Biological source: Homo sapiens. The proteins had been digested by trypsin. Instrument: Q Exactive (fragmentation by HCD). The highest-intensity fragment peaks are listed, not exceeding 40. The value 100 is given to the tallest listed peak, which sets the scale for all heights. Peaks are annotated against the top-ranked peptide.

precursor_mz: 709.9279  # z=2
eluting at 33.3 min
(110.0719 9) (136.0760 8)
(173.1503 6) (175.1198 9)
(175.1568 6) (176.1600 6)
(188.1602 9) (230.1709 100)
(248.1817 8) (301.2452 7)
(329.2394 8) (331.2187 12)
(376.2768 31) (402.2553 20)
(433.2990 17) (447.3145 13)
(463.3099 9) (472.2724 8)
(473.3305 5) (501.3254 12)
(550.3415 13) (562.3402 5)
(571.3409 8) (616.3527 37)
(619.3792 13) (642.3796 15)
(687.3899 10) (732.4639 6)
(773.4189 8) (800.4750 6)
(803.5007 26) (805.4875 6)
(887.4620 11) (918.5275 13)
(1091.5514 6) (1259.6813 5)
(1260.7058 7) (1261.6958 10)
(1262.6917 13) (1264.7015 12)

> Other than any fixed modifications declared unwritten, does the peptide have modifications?
Yes, the following: a TMT 6/10/11-plex tag on the N-terminus, deamidation on N4 and a TMT 6/10/11-plex tag on K9.

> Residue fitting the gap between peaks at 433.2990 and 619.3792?
The residue matching the gap of 186.0802 is tryptophan (W), residue mass 186.0793.

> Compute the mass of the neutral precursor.
Result 1417.841 Da; calc: (m/z − 1.00728) × 2.

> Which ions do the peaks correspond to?
* 230.1709 = tag ion
* 331.2187 = b1
* 376.2768 = y1
* 402.2553 = b2
* 433.2990 = y2
* 473.3305 = a3
* 501.3254 = b3
* 616.3527 = b4
* 619.3792 = y3
* 687.3899 = b5
* 732.4639 = y4
* 800.4750 = b6
* 803.5007 = y5
* 918.5275 = y6

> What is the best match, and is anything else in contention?
(+229.16)-TAVN(+0.98)ALWGK(+229.16) [firm, 99%]

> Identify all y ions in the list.
y1, y2, y3, y4, y5 and y6.

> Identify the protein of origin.
Hemoglobin subunit delta (HBD, P02042), residues 10 to 18.